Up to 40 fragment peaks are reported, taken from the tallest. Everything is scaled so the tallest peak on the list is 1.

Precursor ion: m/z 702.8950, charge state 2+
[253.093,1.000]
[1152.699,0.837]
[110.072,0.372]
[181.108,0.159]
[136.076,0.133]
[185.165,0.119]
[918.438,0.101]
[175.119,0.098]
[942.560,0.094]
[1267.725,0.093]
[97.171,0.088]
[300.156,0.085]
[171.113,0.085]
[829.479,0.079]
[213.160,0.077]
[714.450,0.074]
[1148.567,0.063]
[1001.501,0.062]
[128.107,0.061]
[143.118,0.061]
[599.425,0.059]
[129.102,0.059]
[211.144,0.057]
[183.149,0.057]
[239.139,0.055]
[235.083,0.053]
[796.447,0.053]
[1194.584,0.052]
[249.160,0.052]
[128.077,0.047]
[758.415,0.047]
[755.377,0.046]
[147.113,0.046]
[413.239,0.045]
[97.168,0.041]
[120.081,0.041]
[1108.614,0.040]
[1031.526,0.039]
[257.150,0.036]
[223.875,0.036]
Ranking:
1) HDPLLDDVIIVR - 99%
Molecular formula: C63H105N17O19
Calculated monoisotopic mass: 1403.7773 Da
Precursor error: -1.3 ppm
Measured neutral mass: 1403.775 Da
Order taken from the database: P3-L4, V8-V11
Fragment annotation: 110.072 (imm H); 175.119 (y1); 183.149 (int. PL-CO); 185.165 (int. VI-CO); 211.144 (int. PL); 213.160 (int. VI); 235.083 (b2-H2O); 253.093 (b2); 599.425 (y5); 714.450 (y6); 829.479 (y7); 942.560 (y8); 1152.699 (y10); 1267.725 (y11)

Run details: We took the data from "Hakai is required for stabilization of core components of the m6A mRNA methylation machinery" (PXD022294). Sample species: Drosophila melanogaster. Recorded for this sample: strain: S2R+; material: cells; genotype: control knockdown (lacZ dsRNA). The digesting enzyme was trypsin. Instrument: Q Exactive Plus (fragmentation by HCD).